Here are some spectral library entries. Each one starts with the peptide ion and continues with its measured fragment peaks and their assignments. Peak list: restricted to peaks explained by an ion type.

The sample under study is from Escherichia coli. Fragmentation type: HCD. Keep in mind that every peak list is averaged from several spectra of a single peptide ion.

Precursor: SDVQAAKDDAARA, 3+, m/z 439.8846
101.071	42	Imm-Q
175.071	44	a2
203.066	56	b2
246.156	18	y2
373.693	30	y7(2+)
388.229	39	y4
409.212	40	y8(2+)
444.729	51	y9(2+)
499.754	50	y10-H2O(2+)
500.246	100	y10-NH3(2+)
503.257	30	y5
615.805	21	y12(2+)
618.281	64	y6
746.378	31	y7
817.415	33	y8
888.450	32	y9
ID confidence: almost certain

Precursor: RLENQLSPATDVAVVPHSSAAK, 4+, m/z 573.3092
169.097	22	internal-PA
185.092	8	internal-SP
187.108	9	internal-DV-CO
197.128	7	internal-VP
201.123	17	y2-NH3
215.103	6	internal-DV
217.082	9	internal-TD
235.119	9	internal-PH
256.129	5	internal-SPA
257.142	7	b4(2+)
270.145	13	internal-PAT
286.139	8	internal-DVA
316.150	7	internal-TDV
321.172	12	b5(2+)
349.185	14	y7(2+)
385.171	32	internal-PATD
399.236	19	b3
412.717	9	b7-NH3(2+)
421.230	12	b7(2+)
463.252	13	y5
480.220	5	internal-PHSSA
484.239	13	internal-PATDV
513.278	27	b4
551.257	9	internal-PHSSAA
555.277	19	internal-PATDVA
600.310	11	y6
604.307	5	b11-H2O(2+)
613.342	18	a5
624.308	7	b5-NH3
641.337	100	b5
679.354	8	y7-H2O
697.363	96	y7
725.390	9	y15(2+)
726.425	14	a6
754.421	24	b6
796.433	30	y8
813.458	11	a7
823.443	8	b7-H2O
841.453	28	b7
895.500	20	y9
966.537	31	y10
1065.606	8	y11
1180.632	6	y12
1281.682	6	y13
ID confidence: almost certain

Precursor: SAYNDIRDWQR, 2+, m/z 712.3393
101.071	8	Imm-Q
131.081	14	a2
136.076	61	Imm-Y
159.076	11	b2
175.120	62	y1
437.239	100	y6(2+)
489.258	66	y3
604.288	13	y4
703.834	36	parent-NH3(2+)
743.356	11	y5-NH3
935.422	63	b8
971.471	12	y7-NH3
1085.501	13	y8-NH3
1102.533	15	y8
1103.552	9	y8 13C
1249.580	19	b10
ID confidence: almost certain